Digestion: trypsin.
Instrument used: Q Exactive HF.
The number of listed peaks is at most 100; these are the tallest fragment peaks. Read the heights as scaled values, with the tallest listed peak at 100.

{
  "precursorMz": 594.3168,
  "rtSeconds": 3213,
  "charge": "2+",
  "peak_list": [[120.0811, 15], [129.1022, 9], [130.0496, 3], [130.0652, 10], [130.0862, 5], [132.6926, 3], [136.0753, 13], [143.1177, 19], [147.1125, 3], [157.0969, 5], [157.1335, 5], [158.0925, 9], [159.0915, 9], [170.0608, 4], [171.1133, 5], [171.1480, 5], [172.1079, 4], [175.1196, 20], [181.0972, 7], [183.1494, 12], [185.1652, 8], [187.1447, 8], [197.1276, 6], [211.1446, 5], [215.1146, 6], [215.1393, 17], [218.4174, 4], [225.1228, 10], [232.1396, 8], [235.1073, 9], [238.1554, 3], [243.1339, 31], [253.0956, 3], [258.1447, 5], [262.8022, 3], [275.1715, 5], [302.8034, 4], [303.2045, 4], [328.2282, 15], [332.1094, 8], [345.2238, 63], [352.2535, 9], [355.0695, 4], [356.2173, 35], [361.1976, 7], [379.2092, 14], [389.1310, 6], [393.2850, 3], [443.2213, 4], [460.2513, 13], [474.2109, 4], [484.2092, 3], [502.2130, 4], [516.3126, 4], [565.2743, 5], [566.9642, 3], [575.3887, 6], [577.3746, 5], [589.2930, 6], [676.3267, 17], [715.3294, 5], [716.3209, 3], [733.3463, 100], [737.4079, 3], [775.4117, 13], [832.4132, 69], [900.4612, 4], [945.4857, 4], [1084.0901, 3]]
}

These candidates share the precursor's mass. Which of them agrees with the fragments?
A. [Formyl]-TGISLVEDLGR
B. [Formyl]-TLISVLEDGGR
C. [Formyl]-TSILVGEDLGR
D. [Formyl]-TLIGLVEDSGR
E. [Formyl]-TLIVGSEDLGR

E, that is, [Formyl]-TLIVGSEDLGR. The b and y ions that match come to 6 for A, 7 for B, 6 for C, 7 for D and 11 for E.

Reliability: 85%
Labelled peaks: 733.3463 y7, 832.4132 y8, 345.2238 y3, 356.2173 b3, 243.1339 b2, 175.1196 y1, 143.1177 internal LG-CO, 676.3267 y6, 215.1393 a2, 460.2513 y4, 225.1228 b2-H2O, 158.0925 y1-NH3, 129.1022 internal VG-CO, 332.1094 internal SED, 232.1396 y2, 389.1310 internal GSED, 215.1146 y2-NH3, 589.2930 y5, 157.0969 internal VG, 715.3294 y7-H2O, 171.1133 internal LG, 443.2213 y4-NH3, 716.3209 y7-NH3, 130.0496 b1